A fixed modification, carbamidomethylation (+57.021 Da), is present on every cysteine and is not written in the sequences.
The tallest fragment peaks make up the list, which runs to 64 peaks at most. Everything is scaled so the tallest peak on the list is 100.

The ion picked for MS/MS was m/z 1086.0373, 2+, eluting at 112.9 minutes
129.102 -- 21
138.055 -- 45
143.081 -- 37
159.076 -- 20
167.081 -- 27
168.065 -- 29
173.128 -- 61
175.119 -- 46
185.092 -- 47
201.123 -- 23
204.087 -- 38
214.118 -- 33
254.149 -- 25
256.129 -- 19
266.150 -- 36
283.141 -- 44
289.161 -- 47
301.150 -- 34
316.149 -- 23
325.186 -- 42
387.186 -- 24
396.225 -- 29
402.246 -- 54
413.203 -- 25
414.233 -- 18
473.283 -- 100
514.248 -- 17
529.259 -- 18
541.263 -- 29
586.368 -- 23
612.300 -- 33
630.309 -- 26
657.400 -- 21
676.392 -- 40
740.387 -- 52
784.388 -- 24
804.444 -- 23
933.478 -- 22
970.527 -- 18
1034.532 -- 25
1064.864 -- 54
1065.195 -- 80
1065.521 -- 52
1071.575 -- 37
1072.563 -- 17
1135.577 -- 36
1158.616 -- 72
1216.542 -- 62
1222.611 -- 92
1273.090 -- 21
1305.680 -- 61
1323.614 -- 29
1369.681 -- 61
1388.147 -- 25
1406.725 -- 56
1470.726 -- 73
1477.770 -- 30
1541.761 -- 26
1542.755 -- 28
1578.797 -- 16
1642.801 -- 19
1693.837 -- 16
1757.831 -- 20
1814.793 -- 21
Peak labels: 175.119 = y1 +R; 289.161 = y2 +N; 402.246 = y3 +L; 473.283 = y4 +A; 586.368 = y5 +L; 657.400 = y6 +A; 804.444 = y7 +M[Oxidation]; 933.478 = y8 +E; 1034.532 = y9 +T; 1135.577 = y10 +T; 1222.611 = y11 +S; 1369.681 = y12 +F; 1470.726 = y13 +T; 1541.761 = y14 +A; 1642.801 = y15 +T; 1757.831 = y16 +D; 143.081 = b2 +AA; 214.118 = b3 +A; 301.150 = b4 +S; 414.233 = b5 +L; 529.259 = b6 +D; 630.309 = b7 +T; 970.527 = y9-CH4SO; 1071.575 = y10-CH4SO; 1158.616 = y11-CH4SO; 1305.680 = y12-CH4SO; 1406.725 = y13-CH4SO; 1477.770 = y14-CH4SO; 1693.837 = y16-CH4SO; 283.141 = b4-H2O; 396.225 = b5-H2O; 612.300 = b7-H2O; 784.388 = b9-H2O; 159.076 = int. AS; 173.128 = int. SL-CO; 201.123 = int. SL; 316.149 = int. SLD; 387.186 = int. ASLD; 1542.755 = y14 isotope
Assignment: AAASLDTATFSTTEM[Oxidation]ALALNR (prob. 99%)
Theoretical neutral mass: 2170.0576 Da
Precursor mass error: +1.1 ppm
Intensity explained: 63%
Bonds covered: 19 of 20
Source protein: Ryanodine receptor 1 (Ryr1, E9PZQ0)
Protein positions: 2533-2553
Species: Mus musculus
Order not shown by the fragments: none

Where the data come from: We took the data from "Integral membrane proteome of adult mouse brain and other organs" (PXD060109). Sample: Mus musculus. Experimental condition: genotype: wild type; material: skeletal muscle; extract: integral membrane fraction (carbonate-extracted); time: adult. Enzyme: trypsin.